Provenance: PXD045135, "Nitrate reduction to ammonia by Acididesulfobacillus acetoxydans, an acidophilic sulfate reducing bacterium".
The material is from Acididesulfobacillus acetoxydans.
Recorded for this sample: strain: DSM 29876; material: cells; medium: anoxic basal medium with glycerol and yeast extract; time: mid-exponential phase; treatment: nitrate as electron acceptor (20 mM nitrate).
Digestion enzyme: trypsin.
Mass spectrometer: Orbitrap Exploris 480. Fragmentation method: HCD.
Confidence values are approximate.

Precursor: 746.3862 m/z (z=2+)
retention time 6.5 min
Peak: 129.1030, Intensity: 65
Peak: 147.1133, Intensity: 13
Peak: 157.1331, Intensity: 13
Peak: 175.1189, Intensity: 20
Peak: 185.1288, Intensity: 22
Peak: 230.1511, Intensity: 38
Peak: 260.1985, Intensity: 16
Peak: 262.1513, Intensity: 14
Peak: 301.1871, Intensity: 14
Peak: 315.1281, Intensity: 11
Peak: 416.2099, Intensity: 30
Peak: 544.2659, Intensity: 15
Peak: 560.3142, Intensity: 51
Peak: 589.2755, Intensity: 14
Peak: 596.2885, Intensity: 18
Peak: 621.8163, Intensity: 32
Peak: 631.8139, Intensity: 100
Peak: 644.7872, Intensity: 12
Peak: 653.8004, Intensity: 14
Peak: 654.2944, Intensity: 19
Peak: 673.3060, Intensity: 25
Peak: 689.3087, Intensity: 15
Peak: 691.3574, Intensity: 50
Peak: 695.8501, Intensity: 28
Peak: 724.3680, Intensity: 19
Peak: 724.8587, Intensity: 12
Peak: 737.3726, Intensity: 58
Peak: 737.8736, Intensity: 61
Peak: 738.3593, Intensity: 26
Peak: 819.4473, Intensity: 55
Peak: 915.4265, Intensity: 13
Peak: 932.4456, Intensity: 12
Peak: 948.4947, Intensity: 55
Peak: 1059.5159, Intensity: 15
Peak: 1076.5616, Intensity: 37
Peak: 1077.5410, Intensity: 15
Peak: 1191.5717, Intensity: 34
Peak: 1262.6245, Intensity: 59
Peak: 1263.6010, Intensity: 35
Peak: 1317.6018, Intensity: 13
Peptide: TKADQEKMGGALSR (confident)
Mods: none
Chemical formula: C60H106N20O22S
Theoretical neutral mass: 1490.7511 Da
Mass error: +4.5 ppm
Bonds covered: 10 of 13
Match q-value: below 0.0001
From protein: Elongation factor G (fusA, A0A8S0W1Y7)
Protein positions: 415-428
Taxon: Acididesulfobacillus acetoxydans
Measured neutral mass: 1490.758 Da
Matched peaks: 631.8139 = y12(2+), 737.8736 = prec-NH3(2+), 1262.6245 = y12, 737.3726 = prec-H2O(2+), 948.4947 = y9, 819.4473 = y8, 560.3142 = y6, 691.3574 = y7, 230.1511 = b2, 1076.5616 = y10, 1191.5717 = y11, 416.2099 = b4, 695.8501 = y13(2+), 673.3060 = b6, 185.1288 = int AL, 175.1189 = y1, 596.2885 = y11(2+), 1059.5159 = y10-NH3, 544.2659 = b5, 262.1513 = y2, 301.1871 = b3, 157.1331 = int AL-CO, 915.4265 = b8-NH3, 932.4456 = b8, 315.1281 = int ADQ